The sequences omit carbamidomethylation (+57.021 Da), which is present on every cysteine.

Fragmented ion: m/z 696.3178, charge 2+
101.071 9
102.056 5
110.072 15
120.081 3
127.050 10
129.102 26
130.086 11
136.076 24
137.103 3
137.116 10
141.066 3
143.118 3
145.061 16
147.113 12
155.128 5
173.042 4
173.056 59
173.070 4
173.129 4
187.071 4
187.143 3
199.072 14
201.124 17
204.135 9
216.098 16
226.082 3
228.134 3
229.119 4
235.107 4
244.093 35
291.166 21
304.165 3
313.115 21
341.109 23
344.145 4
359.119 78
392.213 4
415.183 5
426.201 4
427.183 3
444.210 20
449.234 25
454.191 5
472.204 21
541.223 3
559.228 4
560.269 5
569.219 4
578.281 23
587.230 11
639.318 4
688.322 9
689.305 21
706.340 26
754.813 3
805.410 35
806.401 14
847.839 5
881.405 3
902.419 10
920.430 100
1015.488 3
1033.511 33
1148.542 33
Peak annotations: imm(Q) 101.071, imm(E) 102.056, y1-H2O 129.102, y1-NH3 130.086, a2 145.061, y1 147.113, b2 173.056, internal-AD 187.071, internal-DI-CO 201.124, y2 204.135, a3 216.098, b3-H2O 226.082, internal-VQ 228.134, internal-DI 229.119, b3 244.093, y3 291.166, b4-H2O 341.109, internal-DID 344.145, b4 359.119, y4 392.213, internal-ADID 415.183, a5 444.210, y5 449.234, b5-H2O 454.191, b5 472.204, y6-H2O 560.269, b6-H2O 569.219, y6 578.281, b6 587.230, y7-H2O 688.322, y7-NH3 689.305, y7 706.340, y8 805.410, y9-H2O 902.419, y9 920.430, y10 1033.511, y11 1148.542
Sequence: N(deam)GADIDVQEGTSGK, 0.99
Chemical formula: C55H90N16O26
Calculated mass: 1390.6212 Da
Share of listed intensity explained: 81%
Cleavages seen: 12 of 13
Protein match: NF-kappa-B inhibitor epsilon (NFKBIE, O00221)
Measured neutral mass: 1390.621 Da

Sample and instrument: Species sampled: Homo sapiens. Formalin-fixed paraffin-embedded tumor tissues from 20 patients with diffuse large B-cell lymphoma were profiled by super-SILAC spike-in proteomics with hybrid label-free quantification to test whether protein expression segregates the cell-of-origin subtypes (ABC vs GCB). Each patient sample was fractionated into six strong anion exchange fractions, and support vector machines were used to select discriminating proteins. Sample conditions: material: formalin-fixed paraffin-embedded tumor tissue; clinical group: diffuse large B-cell lymphoma; mixed: patient tumor and super-SILAC cell line standard; extract: tryptic peptides, strong anion exchange fractionation. Digestion enzyme: trypsin. The fragments were produced by HCD.